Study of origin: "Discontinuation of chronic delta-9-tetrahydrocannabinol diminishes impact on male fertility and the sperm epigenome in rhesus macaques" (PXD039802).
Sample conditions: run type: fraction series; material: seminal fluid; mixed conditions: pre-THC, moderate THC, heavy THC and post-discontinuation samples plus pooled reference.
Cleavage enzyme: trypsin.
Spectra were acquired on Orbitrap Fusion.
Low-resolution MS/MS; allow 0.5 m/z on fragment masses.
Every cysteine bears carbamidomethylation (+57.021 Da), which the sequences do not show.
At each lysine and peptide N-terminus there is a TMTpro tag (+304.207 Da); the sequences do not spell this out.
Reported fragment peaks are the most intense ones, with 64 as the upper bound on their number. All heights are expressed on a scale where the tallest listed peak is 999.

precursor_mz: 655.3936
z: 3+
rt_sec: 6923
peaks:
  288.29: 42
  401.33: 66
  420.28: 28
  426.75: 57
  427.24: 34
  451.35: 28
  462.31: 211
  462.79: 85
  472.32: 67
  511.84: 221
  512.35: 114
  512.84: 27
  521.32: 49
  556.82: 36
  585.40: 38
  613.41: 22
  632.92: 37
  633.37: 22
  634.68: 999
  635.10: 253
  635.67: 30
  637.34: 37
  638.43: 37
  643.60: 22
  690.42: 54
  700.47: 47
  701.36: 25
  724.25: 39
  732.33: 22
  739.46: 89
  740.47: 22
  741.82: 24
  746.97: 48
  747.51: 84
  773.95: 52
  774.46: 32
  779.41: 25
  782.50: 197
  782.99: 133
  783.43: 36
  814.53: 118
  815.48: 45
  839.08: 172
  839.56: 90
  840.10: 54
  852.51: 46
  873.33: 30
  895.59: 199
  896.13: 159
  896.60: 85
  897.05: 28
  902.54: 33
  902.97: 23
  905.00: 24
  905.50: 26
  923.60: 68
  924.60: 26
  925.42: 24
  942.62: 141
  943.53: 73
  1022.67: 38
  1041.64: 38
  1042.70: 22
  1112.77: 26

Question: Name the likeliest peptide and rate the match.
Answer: FSTVIAVQNDLALLR
Posterior probability: 0.90

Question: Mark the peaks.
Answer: 288.29 y2; 401.33 y3; 472.32 y4; 585.40 y5; 700.47 y6; 814.53 y7; 942.62 y8; 1041.64 y9; 1112.77 y10; 556.82 y10^2; 613.41 y11^2; 739.46 b4; 852.51 b5; 923.60 b6; 462.31 b6^2; 1022.67 b7; 511.84 b7^2; 632.92 b9^2; 690.42 b10^2; 746.97 b11^2; 782.50 b12^2; 839.08 b13^2; 895.59 b14^2 or a6; 701.36 y6 13C; 740.47 b4 13C; 815.48 y7 13C; 943.53 y8 13C; 1042.70 y9 13C

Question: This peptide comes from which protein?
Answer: Serine protease 42, pseudo (PRSS42P, A0A1D5RB21), residues 153 to 167; number of other genes with the same peptide: 1.

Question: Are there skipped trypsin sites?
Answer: No, none.